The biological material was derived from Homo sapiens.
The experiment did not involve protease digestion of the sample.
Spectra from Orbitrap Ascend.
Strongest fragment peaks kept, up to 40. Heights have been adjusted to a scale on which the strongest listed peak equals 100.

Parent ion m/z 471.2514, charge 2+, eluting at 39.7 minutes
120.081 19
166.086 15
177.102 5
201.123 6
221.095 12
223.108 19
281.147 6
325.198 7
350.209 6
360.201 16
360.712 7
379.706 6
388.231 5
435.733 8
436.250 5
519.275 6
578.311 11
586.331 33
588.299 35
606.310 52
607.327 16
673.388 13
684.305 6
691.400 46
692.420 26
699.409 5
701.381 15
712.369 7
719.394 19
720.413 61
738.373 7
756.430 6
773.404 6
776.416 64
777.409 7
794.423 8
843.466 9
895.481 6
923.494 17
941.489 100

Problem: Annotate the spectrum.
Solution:
y1 +F 166.086
y2 +G 223.108
y7 773.404
y8++ +P 435.733
b3 +APR 325.198
b5 +HG 519.275
b6 +S 606.310
b7 +L 719.394
b7++ 360.201
b8 +G 776.416
b6-H2O 588.299
b7-H2O 701.381
b8-H2O++ 379.706
a6 578.311
a7 691.400
precursor 941.489
imm. F 120.081

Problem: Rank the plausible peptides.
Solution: APRHGSLGF [99%]

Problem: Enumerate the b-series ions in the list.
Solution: b3, b5, b6, b7 and b8.

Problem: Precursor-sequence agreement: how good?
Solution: Referenced to the computed m/z of 471.2512, the error is +0.4 ppm.

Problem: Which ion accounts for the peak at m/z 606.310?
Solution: m/z 606.310 = b6; the first 6 residues (APRHGS), charge 1+.